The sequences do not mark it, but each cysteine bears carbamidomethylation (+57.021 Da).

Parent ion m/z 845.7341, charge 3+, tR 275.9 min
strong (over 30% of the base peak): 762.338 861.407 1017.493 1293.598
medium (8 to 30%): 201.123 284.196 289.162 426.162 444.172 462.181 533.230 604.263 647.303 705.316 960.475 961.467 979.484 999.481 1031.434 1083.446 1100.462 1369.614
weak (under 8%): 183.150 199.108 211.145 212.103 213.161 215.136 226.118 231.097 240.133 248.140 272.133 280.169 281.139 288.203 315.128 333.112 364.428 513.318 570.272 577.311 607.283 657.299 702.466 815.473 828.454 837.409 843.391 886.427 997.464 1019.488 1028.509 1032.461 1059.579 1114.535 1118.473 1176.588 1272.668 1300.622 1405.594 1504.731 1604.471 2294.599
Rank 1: SGSTEPCAQLSISSIGVVGTAEDNR (confidence 0.90)
Elemental formula: C102H171N31O42S
Calculated monoisotopic mass: 2534.1919 Da
Bonds covered: 11 of 24
Precursor neutral mass: 2534.180 Da
Stretches of unproven order: S1-E5, P6-L10, I12-I15, E22-D23, N24-R25
Identified fragments:
289.162: y2
533.230: y4
604.263: y5
705.316: y6
762.338: y7
861.407: y8
960.475: y9
1017.493: y10
1504.731: y15
462.181: b5
1031.434: b10
1118.473: b11
272.133: y2-NH3
843.391: y8-H2O
999.481: y10-H2O
1028.509: y20-H2O²⁺
315.128: b4-H2O
444.172: b5-H2O
1100.462: b11-H2O
201.123: int. LS
231.097: int. TE
570.272: int. PCAQL
657.299: int. PCAQLS

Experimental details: Biological source: Homo sapiens. Sample conditions: material: cell lysate tryptic digest; method: 1D RP UHPLC-MS/MS, 600 min gradient. Frag. method: HCD.